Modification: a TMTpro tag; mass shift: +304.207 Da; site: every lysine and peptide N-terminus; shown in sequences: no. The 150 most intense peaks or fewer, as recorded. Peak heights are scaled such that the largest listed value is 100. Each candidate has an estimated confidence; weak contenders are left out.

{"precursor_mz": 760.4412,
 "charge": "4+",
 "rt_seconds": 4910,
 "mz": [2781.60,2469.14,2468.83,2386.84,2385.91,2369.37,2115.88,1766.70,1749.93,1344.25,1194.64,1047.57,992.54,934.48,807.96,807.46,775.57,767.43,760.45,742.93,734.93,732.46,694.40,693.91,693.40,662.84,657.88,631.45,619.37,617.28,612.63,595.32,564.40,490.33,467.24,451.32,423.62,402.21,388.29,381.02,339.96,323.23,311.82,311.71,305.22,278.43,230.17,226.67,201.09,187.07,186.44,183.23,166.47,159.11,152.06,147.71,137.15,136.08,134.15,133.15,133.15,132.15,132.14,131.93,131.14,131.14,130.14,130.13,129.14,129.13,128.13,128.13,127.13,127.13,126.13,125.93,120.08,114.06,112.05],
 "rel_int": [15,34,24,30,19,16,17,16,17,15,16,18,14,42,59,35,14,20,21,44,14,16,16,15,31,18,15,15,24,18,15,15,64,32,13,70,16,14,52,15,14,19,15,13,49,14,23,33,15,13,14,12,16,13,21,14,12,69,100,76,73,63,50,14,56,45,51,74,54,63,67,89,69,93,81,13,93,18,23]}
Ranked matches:
1. SLFDDKAVEIEELTYIIK (0.90)
Theoretical neutral mass: 3037.7409 Da | Error: -1.7 ppm | Organism: Homo sapiens
Fragment annotation: 120.08: immonium F, 126.13: reporter, 127.13: reporter, 127.13: reporter, 128.13: reporter, 128.13: reporter, 129.13: reporter, 129.14: reporter, 130.13: reporter, 130.14: reporter, 131.14: reporter, 131.14: reporter, 132.14: reporter, 132.15: reporter, 133.15: reporter, 133.15: reporter, 134.15: reporter, 136.08: immonium Y, 305.22: cleaved tag, 451.32: y1+, 564.40: y2+, 619.37: int. DKA, 657.88: b6++, 693.40: b7++, 693.91: b7++ 13C, 694.40: b7++ 13C2, 732.46: int. KAVE, 742.93: b8++, 760.45: prec++++, 767.43: b4+, 807.46: b9++, 807.96: b9++ 13C

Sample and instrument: The specimen is from Homo sapiens. Experimental condition: strain: LNCaP; material: nuclear lysate. Peptides were produced with trypsin as the protease. The instrument in this experiment was Orbitrap Exploris 480; ions were fragmented by HCD.